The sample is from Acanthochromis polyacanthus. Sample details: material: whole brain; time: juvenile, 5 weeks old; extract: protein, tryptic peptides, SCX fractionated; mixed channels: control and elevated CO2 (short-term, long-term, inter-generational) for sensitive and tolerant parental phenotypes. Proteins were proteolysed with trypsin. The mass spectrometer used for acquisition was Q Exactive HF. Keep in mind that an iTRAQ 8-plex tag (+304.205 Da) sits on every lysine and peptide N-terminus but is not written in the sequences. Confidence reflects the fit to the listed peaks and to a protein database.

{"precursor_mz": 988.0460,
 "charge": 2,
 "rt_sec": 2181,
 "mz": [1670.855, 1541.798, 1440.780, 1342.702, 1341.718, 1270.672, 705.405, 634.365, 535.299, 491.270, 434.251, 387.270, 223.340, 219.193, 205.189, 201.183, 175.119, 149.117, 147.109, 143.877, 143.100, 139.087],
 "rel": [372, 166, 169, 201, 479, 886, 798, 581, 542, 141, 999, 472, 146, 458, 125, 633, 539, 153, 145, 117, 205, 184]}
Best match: ETVAPGEALLGMDLVR
Match probability: 90%
Modified residues: only the fixed ones | Theoretical neutral mass: 1974.0763 Da | Mass error: +0.6 ppm | Explained intensity: 64% | Bond coverage: 6 of 15 | Residues whose order the peaks leave open: P5-D13, L14-V15
Ions assigned: 434.251 -> b1, 1270.672 -> y12, 705.405 -> b4, 634.365 -> b3, 535.299 -> b2, 175.119 -> y1, 1341.718 -> y13, 387.270 -> y3, 1440.780 -> y14